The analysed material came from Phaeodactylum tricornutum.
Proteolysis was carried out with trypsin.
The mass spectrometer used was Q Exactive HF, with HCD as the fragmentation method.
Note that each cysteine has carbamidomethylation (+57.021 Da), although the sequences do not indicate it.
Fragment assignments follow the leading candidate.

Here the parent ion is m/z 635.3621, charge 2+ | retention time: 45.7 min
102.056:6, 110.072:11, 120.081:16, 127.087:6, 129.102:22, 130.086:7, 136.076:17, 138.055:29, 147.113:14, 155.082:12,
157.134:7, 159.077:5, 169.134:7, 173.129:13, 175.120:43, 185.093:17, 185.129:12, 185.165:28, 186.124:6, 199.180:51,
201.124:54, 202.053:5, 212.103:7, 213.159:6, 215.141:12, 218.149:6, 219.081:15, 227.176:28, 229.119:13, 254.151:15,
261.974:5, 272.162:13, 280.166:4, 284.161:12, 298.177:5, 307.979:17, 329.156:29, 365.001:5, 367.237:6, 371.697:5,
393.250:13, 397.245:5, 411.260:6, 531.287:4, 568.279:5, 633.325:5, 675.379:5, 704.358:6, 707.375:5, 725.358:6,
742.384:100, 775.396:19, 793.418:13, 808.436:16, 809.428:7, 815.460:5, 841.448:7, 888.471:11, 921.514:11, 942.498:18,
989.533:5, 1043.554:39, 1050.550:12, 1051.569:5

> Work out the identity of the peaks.
175.120 -> y1; 199.180 -> a2; 227.176 -> b2; 280.166 -> int(TVP-H2O); 298.177 -> int(TVP); 371.697 -> y6²⁺; 411.260 -> b4-H2O; 531.287 -> y4; 725.358 -> y6-NH3; 742.384 -> y6; 841.448 -> y7; 942.498 -> y8; 1043.554 -> y9

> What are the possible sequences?
IITTVPNLQDR
Confidence: 0.99

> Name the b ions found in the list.
b2.

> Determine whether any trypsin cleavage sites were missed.
No missed sites.

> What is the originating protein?
Uncharacterized protein (PHATRDRAFT_45547, B7FY21), residues 246 to 256.

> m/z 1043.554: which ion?
Ion y9 is the peak at m/z 1043.554: the last 9 residues (TTVPNLQDR), charge 1+.